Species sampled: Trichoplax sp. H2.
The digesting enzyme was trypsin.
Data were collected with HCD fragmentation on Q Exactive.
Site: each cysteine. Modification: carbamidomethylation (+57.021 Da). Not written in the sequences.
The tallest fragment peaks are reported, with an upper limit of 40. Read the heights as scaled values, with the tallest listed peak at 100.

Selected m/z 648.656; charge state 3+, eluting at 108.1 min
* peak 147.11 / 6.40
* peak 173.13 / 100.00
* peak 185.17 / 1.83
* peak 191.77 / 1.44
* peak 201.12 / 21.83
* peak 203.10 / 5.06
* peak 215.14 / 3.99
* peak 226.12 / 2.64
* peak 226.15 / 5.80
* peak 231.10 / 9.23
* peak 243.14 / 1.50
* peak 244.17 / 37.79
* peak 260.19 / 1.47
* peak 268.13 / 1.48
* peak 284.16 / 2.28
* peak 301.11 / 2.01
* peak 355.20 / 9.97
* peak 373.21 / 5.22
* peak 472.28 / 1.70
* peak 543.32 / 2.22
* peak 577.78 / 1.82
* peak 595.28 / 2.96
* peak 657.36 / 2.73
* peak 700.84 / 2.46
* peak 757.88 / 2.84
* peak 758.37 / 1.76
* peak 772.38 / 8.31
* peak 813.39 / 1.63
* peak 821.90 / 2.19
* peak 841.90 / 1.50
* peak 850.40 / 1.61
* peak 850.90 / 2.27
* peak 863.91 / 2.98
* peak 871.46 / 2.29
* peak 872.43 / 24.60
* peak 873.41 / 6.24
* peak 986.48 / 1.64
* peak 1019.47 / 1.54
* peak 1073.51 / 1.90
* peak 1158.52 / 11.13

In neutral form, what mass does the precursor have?
1942.946 Da, the result of (m/z minus 1.00728) times 3.

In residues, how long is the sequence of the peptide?
The peptide is 18 residues long.

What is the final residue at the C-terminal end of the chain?
It is lysine (K).

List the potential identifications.
TVTELNKGDDVDNAVEPK (high, 99%)

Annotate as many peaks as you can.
{"y1": 147.11, "y2": 244.17, "y3": 373.21, "y4": 472.28, "y5": 543.32, "y6": 657.36, "y7": 772.38, "y9": 986.48, "y11": 1158.52, "y13++": 700.84, "y15++": 821.90, "y16++": 872.43, "b2": 201.12, "b10": 1073.51, "b16++": 850.90, "y2-H2O": 226.15, "y3-H2O": 355.20, "y15-NH3++": 813.39, "y16-NH3++": 863.91, "b3-H2O": 284.16, "b16-H2O++": 841.90, "a2": 173.13, "internal TE-CO": 203.10, "internal TE": 231.10, "internal NK": 243.14, "internal DNA": 301.11}

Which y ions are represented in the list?
y1, y2, y3, y4, y5, y6, y7, y9, y11, y13, y15 and y16.

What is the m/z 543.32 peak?
Ion: y5. m/z: 543.32. Corresponds to the last 5 residues (AVEPK), charge 1+.